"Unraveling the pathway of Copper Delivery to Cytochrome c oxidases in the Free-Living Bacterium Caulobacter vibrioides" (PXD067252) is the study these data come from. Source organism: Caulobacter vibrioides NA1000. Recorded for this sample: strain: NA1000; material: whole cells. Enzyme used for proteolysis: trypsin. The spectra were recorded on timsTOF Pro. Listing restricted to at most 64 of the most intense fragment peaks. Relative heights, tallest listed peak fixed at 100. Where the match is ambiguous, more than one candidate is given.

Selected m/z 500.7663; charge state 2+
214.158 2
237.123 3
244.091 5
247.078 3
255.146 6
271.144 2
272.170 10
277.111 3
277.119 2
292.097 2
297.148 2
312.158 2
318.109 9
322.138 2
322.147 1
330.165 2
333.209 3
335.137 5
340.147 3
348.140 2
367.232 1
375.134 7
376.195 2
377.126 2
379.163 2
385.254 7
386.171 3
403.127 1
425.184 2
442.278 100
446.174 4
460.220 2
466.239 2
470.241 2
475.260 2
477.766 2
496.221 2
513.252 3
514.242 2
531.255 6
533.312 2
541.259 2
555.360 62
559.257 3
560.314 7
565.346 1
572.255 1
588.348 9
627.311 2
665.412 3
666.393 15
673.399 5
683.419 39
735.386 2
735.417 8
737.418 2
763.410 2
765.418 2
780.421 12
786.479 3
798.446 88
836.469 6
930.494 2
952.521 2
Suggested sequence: AMDQLGLPR
Conf.: 0.99
Mods: none
Theoretical neutral mass: 999.5172 Da
Explained intensity: 74%
Observed mass: 999.518 Da
Order taken from the database: A1-M2, P8-R9
Peak annotations:
442.278,y4
798.446,y7
555.360,y5
683.419,y6
666.393,y6-NH3
780.421,y7-H2O
272.170,y2
318.109,b3
385.254,y3
375.134,int(MDQ)
255.146,y2-NH3
531.255,a5
244.091,int(DQ)
446.174,b4
559.257,b5
Likely interfering peptide: YTFLVSNR [z=2] - y3 376.195, y4 475.260, y5 588.348, y6 735.417